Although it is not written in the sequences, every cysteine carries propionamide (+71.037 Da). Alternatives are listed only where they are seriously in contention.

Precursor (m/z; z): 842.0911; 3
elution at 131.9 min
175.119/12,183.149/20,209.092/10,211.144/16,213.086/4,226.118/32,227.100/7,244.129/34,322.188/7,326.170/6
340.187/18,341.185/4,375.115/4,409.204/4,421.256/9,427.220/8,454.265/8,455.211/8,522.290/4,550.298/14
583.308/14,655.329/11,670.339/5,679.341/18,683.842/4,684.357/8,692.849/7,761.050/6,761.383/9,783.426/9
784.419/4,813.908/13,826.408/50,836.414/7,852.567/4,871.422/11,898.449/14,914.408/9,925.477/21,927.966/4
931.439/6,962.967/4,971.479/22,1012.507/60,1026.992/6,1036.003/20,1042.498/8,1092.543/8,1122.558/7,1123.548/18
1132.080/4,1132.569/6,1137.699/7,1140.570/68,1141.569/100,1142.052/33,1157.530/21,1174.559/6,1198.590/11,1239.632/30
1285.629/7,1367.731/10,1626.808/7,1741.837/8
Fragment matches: y_1 175.119, PL-CO internal 183.149, PL internal 211.144, DP internal 213.086, b_2-H2O 226.118, b_2-NH3 227.100, b_2 244.129, y_2 322.188, DPL internal 326.170, PLE internal 340.187, b_3 341.185, DSGD internal 375.115, y_3 421.256, PLES internal 427.220, b_4 454.265, DPLE internal 455.211, y_4 550.298, b_5 583.308, PLESID internal 655.329, b_6 670.339, y_5 679.341, b_13-H2O++ 683.842, b_13++ 692.849, y_20+++ 761.050, y_13-H2O++ 761.383, b_7 783.426, y_14++ 813.908, y_6 826.408, precursor-NH3+++ 836.414, y_15++ 871.422, b_8 898.449, y_7 925.477, y_16++ 927.966, y_17-NH3++ 962.967, y_17++ 971.479, y_8 1012.507, y_18-H2O++ 1026.992, y_18++ 1036.003, b_10 1042.498, y_19++ 1092.543, y_9-H2O 1122.558, y_9-NH3 1123.548, y_9 1140.570, b_11 1157.530, y_21++ 1198.590, y_10 1239.632, b_12 1285.629, y_11 1367.731, y_14 1626.808, y_15 1741.837
Proposed peptide: KDPLESIDSGDKVQSVFEEVFR
Estimated confidence: 0.99
PTMs: none
Formula: C111H174N28O39
Calculated monoisotopic mass: 2523.2493 Da
Matched intensity: 78%
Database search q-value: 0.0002
Neutral mass: 2523.251 Da

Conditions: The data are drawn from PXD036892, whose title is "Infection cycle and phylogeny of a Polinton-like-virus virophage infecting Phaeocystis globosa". Recorded for this sample: method: Q Exactive HF. Digestion of the proteins employed trypsin. These are HCD spectra.